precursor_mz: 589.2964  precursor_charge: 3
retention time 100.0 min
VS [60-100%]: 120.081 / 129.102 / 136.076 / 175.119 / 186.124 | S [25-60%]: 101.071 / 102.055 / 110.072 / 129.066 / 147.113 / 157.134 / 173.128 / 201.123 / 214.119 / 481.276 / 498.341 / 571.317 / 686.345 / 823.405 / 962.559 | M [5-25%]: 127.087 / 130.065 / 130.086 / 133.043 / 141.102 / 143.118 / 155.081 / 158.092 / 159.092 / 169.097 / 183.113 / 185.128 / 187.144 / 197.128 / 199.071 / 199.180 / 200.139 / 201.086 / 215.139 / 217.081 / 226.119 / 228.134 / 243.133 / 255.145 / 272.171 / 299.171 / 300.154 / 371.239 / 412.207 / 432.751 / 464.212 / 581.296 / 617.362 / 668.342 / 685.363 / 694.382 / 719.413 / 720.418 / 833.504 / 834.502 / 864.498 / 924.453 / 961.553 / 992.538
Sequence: GAESLEAALTHN[Deamidated]AEVPR
How sure: high
Elemental formula: C74H120N22O28
From protein: Arf-GAP with coiled-coil, ANK repeat and PH domain-containing protein 1 (ACAP1, Q15027)
Residues: 130-146
Order not fixed by the main ion series: G1-A2, E3-L9, A13-E14
Peak annotations: 175.119 (y1), 186.124 (y3^2), 101.071 (a2), 110.072 (H immonium), 102.055 (E immonium), 571.317 (y5), 686.345 (y6), 129.066 (b2), 823.405 (y7), 272.171 (y2), 924.453 (y8), 412.207 (y7^2), 371.239 (y3), 300.154 (internal AEV), 255.145 (y2-17), 668.342 (y6-18), 158.092 (y1-17)

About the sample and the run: Species sampled: Homo sapiens. Conditions of this sample: material: peripheral blood mononuclear cells; treatment: inflammatory stimulation plus dexamethasone; extract: nuclear proteins; method: Q Exactive LC-MS/MS. Protein cleavage by trypsin. The peptide ions were fragmented by HCD.